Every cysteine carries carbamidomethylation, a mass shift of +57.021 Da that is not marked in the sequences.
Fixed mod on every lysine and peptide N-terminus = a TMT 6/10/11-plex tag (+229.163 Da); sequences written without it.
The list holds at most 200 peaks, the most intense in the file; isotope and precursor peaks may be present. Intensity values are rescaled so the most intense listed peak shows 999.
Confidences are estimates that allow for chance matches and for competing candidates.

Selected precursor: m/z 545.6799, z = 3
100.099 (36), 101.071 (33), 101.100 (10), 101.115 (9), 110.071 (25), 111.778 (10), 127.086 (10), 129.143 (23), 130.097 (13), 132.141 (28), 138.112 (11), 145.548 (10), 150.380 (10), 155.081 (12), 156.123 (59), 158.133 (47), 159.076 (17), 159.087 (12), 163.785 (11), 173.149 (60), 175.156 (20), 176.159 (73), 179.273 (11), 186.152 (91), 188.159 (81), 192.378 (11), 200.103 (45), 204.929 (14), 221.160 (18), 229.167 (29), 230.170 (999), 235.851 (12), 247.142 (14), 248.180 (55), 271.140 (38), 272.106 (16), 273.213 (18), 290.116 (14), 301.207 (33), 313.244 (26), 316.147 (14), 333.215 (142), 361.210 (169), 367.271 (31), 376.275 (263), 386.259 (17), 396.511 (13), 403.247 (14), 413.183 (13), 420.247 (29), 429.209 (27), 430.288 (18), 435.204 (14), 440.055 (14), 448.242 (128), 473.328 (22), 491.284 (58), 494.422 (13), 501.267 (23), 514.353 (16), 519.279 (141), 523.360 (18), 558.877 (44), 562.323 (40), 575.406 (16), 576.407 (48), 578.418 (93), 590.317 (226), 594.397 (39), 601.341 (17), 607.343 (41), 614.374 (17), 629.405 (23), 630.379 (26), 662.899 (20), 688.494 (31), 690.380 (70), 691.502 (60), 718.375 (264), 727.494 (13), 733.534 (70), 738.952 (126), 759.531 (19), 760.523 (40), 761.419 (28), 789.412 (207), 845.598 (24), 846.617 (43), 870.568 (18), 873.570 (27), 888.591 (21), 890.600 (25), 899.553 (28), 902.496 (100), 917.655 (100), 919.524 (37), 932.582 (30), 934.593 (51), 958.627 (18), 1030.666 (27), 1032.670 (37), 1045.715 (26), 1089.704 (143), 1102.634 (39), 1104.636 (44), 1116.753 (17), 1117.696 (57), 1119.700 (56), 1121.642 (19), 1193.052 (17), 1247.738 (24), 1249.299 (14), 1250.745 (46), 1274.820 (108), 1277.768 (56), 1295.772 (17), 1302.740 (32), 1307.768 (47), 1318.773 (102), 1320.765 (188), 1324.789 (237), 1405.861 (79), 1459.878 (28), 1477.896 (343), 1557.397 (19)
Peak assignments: 376.275 -> y1 +K | 733.534 -> y2 +K | 367.271 -> y2++ | 846.617 -> y3 +L | 917.655 -> y4 +A | 1045.715 -> y5 +Q | 523.360 -> y5++ | 1116.753 -> y6 +A | 558.877 -> y6++ | 594.397 -> y7++ +A | 1274.820 -> y8 +S | 361.210 -> b1 +M | 448.242 -> b2 +S | 519.279 -> b3 +A | 590.317 -> b4 +A | 718.375 -> b5 +Q | 789.412 -> b6 +A | 902.496 -> b7 +L | 630.379 -> b8++ +K | 629.405 -> y8-NH3++ | 501.267 -> b3-H2O | 333.215 -> a1 | 420.247 -> a2 | 491.284 -> a3 | 562.323 -> a4 | 690.380 -> a5 | 761.419 -> a6 | 271.140 -> AAQ internal | 101.071 -> Imm-Q | 230.170 -> whole tag | 129.143 -> tag reporter
Ranked matches: {"MSAAQALKK": "very strong"}
Share of listed intensity explained: 49%; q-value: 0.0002; Source protein: Plectin (PLEC, Q15149); Species: Homo sapiens; Order not shown by the fragments: none

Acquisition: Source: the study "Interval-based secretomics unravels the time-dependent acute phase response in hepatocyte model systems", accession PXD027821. Organism: Homo sapiens. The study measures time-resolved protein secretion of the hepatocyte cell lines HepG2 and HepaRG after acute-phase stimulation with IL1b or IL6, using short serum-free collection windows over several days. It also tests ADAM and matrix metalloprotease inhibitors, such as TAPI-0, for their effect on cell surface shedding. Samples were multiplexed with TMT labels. Recorded for this sample: material: secretome (cell culture supernatant). For digestion, trypsin was used. Data acquired on Q Exactive.